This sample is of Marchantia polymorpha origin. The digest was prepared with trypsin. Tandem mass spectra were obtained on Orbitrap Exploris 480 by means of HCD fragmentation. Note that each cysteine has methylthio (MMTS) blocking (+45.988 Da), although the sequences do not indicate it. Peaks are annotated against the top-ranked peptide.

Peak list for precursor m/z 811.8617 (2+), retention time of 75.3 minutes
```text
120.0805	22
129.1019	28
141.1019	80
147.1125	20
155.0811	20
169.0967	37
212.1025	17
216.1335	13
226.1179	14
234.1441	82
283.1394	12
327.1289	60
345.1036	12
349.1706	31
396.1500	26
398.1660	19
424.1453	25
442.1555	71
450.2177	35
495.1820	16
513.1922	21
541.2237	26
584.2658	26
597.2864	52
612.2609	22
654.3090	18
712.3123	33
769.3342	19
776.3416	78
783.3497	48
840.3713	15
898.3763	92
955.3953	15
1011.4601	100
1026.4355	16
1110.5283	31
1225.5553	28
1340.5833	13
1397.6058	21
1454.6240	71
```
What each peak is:
- y1 +K, 147.1125
- y2 +S, 234.1441
- y3 +D, 349.1706
- y4 +T, 450.2177
- y5 +F, 597.2864
- y6 +D, 712.3123
- y7 +A, 783.3497
- y8 +D, 898.3763
- y9 +I, 1011.4601
- y10 +V, 1110.5283
- y11 +D, 1225.5553
- y12 +D, 1340.5833
- y13 +G, 1397.6058
- y14 +G, 1454.6240
- y15^2 +P, 776.3416
- b2 +AP, 169.0967
- b3 +G, 226.1179
- b4 +G, 283.1394
- b5 +D, 398.1660
- b6 +D, 513.1922
- b7 +V, 612.2609
- b9 +ID, 840.3713
- b11 +AD, 1026.4355
- y1-18, 129.1019
- y2-18, 216.1335
- b6-18, 495.1820
- a2, 141.1019
- a7, 584.2658
- int(PG), 155.0811
- int(PGG), 212.1025
- int(PGGD), 327.1289
- int(GGDD), 345.1036
- int(PGGDD), 442.1555
- int(PGGDDV), 541.2237
- immonium F, 120.0805
Sequence: APGGDDVIDADFTDSK
Confidence in the match: 0.99
Modified residues: none | Molecular formula: C68H103N17O29 | Precursor error: -1.2 ppm | Share of listed intensity explained: 93% | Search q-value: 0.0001 | Source protein: Uncharacterized protein (AXG93_1409s1230, A0A176WKT2) | Residues: 696-711 | Taxon: Marchantia polymorpha | Residues the ladder does not order: none